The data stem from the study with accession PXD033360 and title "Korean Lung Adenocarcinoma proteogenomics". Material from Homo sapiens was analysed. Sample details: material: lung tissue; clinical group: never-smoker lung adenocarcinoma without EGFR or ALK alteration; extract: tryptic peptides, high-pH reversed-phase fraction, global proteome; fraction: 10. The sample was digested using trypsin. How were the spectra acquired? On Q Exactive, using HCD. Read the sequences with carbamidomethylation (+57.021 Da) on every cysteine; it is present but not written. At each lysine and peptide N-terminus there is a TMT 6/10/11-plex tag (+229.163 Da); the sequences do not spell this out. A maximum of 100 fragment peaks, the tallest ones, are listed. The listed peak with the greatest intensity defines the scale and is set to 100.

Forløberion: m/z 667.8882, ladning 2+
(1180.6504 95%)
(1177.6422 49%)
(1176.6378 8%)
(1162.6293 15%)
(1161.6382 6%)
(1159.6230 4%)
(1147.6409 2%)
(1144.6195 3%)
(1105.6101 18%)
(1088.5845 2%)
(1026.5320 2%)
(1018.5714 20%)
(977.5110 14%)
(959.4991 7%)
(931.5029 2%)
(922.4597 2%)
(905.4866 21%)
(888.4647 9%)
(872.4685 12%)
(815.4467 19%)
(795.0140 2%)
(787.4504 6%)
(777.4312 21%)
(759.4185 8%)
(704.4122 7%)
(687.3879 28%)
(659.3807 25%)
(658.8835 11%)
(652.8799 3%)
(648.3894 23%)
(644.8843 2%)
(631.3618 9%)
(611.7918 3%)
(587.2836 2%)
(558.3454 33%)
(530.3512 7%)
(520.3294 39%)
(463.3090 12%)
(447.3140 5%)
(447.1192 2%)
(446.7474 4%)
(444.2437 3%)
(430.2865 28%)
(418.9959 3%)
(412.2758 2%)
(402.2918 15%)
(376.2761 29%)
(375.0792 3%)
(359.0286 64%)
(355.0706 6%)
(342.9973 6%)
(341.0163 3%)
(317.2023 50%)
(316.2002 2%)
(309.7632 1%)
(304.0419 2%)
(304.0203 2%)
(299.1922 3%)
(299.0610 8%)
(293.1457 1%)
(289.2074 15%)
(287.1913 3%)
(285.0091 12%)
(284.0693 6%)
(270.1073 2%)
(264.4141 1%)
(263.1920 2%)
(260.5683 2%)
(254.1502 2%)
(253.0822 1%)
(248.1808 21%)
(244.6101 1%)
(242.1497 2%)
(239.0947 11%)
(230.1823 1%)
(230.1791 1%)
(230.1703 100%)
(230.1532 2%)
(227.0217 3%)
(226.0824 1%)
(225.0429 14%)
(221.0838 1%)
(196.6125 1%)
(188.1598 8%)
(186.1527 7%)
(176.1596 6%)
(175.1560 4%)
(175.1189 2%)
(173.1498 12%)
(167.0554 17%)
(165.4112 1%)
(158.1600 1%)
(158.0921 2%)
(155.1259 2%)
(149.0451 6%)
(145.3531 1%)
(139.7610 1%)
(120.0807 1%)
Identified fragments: 376.28 y1 +K, 463.31 y2 +S, 520.33 y3 +G, 648.39 y4 +Q, 777.43 y5 +E, 905.49 y6 +Q, 1018.57 y7 +L, 317.20 b1 +S, 430.29 b2 +L, 558.35 b3 +Q, 687.39 b4 +E, 815.45 b5 +Q, 872.47 b6 +G, 959.50 b7 +S, 631.36 y4-NH3, 759.42 y5-H2O, 888.46 y6-NH3, 444.24 y6-H2O 2+, 412.28 b2-H2O, 289.21 a1, 402.29 a2, 530.35 a3, 787.45 a5, 931.50 a7, 658.88 precursor-H2O 2+, 659.38 precursor-NH3 2+, 242.15 int(LQ), 230.17 tag ion
What it could be:
* SLQEQGSK - 0.99
Chemical formula: C51[13C]8H101N13[15N]2O19; Error: +0.8 ppm; Bond coverage: 7 of 7; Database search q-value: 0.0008; Protein match: Protein Hook homolog 1 (HOOK1, Q9UJC3); Protein's organism: Homo sapiens; Observed mass: 1333.762 Da; Stretches of unproven order: none